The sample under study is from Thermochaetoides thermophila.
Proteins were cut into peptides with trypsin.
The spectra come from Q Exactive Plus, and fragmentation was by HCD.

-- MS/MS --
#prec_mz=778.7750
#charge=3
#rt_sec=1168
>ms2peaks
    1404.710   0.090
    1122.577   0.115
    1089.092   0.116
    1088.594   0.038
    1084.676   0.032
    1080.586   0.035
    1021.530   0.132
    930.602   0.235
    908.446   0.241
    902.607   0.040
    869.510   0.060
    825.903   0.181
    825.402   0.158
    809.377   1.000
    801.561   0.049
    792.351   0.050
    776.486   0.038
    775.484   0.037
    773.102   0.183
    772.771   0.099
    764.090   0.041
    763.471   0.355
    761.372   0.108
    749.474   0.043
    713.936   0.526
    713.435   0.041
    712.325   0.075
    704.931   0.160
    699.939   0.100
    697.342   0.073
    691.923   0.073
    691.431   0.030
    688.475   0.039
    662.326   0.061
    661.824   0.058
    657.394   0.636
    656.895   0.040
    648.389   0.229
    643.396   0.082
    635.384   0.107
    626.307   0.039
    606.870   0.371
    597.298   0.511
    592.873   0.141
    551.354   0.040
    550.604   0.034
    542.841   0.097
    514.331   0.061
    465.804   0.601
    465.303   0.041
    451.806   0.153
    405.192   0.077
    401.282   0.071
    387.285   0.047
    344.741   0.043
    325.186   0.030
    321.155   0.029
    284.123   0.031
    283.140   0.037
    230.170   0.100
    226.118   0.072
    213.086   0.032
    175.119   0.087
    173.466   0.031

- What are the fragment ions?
  175.119 y1
213.086 int(PD)
230.170 whole tag
283.140 int(PGQ)
284.123 int(EPG)
321.155 y2-NH3
344.741 b2++
401.282 b3++
405.192 y7++
465.804 b4++
514.331 b5++
542.841 b6++
597.298 y5
606.870 b7++
648.389 b8-H2O++
657.394 b8++
688.475 b2
704.931 b9-H2O++
712.325 y6
713.936 b9++
763.471 b10++
772.771 prec-H2O+++
773.102 prec-NH3+++
792.351 y7-NH3
801.561 b3
809.377 y7
869.510 b12++
902.607 a4
908.446 y8
930.602 b4
1021.530 y9
1084.676 b6
1122.577 y10
1404.710 y13

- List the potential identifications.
  [TMT6plex]-TK[TMT6plex]LEPGQTLVPDASTYR
ID confidence: 0.99
Not ruled out: none close

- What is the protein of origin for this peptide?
  Putative ribosome assembly protein (CTHT_0072720, G0SFZ7, Chaetomium thermophilum), residues 82 to 98.

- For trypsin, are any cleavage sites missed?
  It contains 1, located after K2.